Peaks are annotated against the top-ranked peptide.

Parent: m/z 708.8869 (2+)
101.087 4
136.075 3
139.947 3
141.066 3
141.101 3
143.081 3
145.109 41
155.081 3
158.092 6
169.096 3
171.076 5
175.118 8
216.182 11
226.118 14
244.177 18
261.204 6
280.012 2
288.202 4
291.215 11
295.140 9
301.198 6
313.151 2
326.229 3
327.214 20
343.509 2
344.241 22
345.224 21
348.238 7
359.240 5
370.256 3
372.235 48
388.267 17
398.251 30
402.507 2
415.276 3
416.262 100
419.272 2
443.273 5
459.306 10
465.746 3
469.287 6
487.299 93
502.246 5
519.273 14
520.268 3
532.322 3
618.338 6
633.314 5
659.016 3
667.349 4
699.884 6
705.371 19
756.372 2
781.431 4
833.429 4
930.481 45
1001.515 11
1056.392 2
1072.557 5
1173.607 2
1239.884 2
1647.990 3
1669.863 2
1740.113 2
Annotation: 416.262 [b3], 487.299 [b4], 930.481 [y8], 145.109 [tag ion], 398.251 [b3-18], 345.224 [b2], 327.214 [b2-18], 705.371 [y6], 244.177 [b1], 388.267 [a3], 226.118 [int. PQ], 519.273 [y4], 1001.515 [y9], 216.182 [a1], 459.306 [a4], 295.140 [int. PQS-18], 175.118 [y1], 469.287 [b4-18], 699.884 [p-18^2], 618.338 [y5], 158.092 [y1-17], 1072.557 [y10], 359.240 [y3], 502.246 [y4-17], 833.429 [y7], 288.202 [y2], 781.431 [b7-18], 141.101 [int. AP-28], 169.096 [int. AP], 143.081 [int. AA], 465.746 [y8^2], 313.151 [int. PQS], 1173.607 [y11]
Putative peptide: [+144.1021]-VTAAPQSVC[+57.0215]ALR (0.99)
Formula: C57[13C]3H105N18[15N]O18S
Precursor error: -5.9 ppm
Intensity explained: 76%
Bonds covered: 11 of 11
Organism: Homo sapiens
Observed mass: 1415.759 Da

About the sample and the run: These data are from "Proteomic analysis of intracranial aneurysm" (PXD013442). The biological material was derived from Homo sapiens. Sample details: material: brain vessel tissue; groups in itraq mix: control and three intracranial aneurysm subgroups (pooled). Proteolytic enzyme: trypsin. For these measurements the instrument was LTQ Orbitrap and fragmentation was done by HCD.